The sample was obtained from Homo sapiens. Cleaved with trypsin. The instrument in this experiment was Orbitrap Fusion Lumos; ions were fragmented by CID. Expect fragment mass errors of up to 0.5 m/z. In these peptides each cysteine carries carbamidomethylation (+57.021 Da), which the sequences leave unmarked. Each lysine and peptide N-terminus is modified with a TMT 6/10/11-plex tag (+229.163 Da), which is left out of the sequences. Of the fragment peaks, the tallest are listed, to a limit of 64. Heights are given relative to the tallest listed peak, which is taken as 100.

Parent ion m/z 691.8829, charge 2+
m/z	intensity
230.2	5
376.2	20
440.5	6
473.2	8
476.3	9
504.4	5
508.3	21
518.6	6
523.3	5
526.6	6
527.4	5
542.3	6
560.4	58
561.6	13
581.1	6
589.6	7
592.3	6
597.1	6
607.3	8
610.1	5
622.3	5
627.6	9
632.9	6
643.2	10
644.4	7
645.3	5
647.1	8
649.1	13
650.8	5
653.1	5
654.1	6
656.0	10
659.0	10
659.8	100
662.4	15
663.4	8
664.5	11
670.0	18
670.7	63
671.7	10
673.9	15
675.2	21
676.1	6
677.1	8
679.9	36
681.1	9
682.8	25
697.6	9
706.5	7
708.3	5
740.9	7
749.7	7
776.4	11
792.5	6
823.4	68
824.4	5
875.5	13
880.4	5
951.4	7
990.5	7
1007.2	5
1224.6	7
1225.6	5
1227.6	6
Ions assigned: {"376.2": "y1 +K", "473.2": "y2 +P", "560.4": "y3 +S", "776.4": "y5 +TD", "875.5": "y6 +V", "990.5": "y7 +D", "508.3": "b2 +YD", "607.3": "b3 +V", "708.3": "b4 +T", "823.4": "b5 +D", "542.3": "y3-18", "682.8": "precursor-18^2+", "824.4": "b5 isotope"}
First choice: YDVTDSPK, 99%
PTMs: only the fixed ones
Calculated mass: 1381.7495 Da
Precursor mass error: +1.3 ppm
Share of listed intensity explained: 30%
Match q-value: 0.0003